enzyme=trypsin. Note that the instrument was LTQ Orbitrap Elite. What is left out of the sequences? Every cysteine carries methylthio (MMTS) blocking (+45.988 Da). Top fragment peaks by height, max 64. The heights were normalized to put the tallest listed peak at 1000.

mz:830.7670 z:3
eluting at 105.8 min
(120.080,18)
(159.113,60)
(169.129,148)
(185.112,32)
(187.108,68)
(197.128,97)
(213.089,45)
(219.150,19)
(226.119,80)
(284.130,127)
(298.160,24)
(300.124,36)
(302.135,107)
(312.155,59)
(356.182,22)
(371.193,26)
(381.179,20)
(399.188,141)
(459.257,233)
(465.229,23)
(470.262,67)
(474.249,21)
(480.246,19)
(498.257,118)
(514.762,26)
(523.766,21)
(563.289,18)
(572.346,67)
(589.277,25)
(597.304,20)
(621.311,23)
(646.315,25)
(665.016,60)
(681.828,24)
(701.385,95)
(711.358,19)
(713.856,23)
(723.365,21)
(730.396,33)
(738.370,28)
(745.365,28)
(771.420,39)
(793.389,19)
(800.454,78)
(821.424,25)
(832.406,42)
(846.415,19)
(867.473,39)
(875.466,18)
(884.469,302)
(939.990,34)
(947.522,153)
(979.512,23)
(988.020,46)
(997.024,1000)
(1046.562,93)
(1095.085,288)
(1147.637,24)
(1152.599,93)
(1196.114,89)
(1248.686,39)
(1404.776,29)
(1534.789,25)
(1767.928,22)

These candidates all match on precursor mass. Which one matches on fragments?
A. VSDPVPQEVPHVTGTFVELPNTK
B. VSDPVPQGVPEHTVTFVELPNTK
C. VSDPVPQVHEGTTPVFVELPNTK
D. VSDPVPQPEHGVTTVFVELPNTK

VSDPVPQPEHGVTTVFVELPNTK, option D. b and y ions matched to peaks: 17 for A, 19 for B, 18 for C and 21 for D.

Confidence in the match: 0.99
Assignments:
- imm F, 120.080
- a2, 159.113
- b2, 187.108
- internal PV, 197.128
- internal DP, 213.089
- internal PQ, 226.119
- b3, 302.135
- internal DPV, 312.155
- a4, 371.193
- b4-H2O, 381.179
- b4, 399.188
- y4, 459.257
- a5, 470.262
- b5-H2O, 480.246
- b5, 498.257
- y5, 572.346
- internal PQPEH, 589.277
- y6, 701.385
- b14-H2O++, 713.856
- b7, 723.365
- y20+++, 730.396
- y14++, 771.420
- y7, 800.454
- y16-H2O++, 875.466
- y16++, 884.469
- y17-NH3++, 939.990
- y8, 947.522
- y18-H2O++, 988.020
- y18++, 997.024
- y19++, 1046.562
- y20++, 1095.085
- y10, 1147.637
- y21++, 1152.599
- y22++, 1196.114
- y11, 1248.686
- y13, 1404.776
- y16, 1767.928